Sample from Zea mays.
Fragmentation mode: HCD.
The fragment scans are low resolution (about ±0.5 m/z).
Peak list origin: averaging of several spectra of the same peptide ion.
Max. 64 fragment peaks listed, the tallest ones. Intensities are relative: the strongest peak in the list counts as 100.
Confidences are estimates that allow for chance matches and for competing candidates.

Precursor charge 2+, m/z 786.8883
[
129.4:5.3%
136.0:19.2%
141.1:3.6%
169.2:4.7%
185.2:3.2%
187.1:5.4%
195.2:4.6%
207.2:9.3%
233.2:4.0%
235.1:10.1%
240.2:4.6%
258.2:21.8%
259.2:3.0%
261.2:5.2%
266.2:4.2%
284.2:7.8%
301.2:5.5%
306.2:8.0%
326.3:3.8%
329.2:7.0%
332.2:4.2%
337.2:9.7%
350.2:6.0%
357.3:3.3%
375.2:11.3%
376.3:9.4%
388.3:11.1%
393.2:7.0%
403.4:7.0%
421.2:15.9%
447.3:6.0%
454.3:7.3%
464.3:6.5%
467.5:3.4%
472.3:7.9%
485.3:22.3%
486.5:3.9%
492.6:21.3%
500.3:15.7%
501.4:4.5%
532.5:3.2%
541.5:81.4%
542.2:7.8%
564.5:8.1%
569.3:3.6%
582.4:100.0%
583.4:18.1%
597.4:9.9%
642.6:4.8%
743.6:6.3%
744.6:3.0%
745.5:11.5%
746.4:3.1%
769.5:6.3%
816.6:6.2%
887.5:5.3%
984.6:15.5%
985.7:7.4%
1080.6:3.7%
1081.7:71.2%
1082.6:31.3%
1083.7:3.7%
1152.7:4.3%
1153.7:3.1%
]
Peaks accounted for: y4 at 388.3; y5 +P at 485.3; y6 +P at 582.4; y7 +Y at 745.5; y8 +A at 816.6; y9 +A at 887.5; y10 +P at 984.6; y11 +P at 1081.7; y11++ at 541.5; y12 +A at 1152.7; b3 +ADA at 258.2; b4 +Y at 421.2; b2-H2O at 169.2; b3-H2O at 240.2; b4-H2O at 403.4; a4 at 393.2; a5 at 464.3; imm. Y at 136.0; y5 isotope at 486.5; y6 isotope at 583.4; y7 isotope at 746.4; y10 isotope at 985.7; y11 isotope at 1082.6; y12 isotope at 1153.7
Interpretation: ADAYAPPAAYPPPSGK
Reliability: firm
PTMs: none
Matched intensity: 65%
Cleavages seen: 10 of 15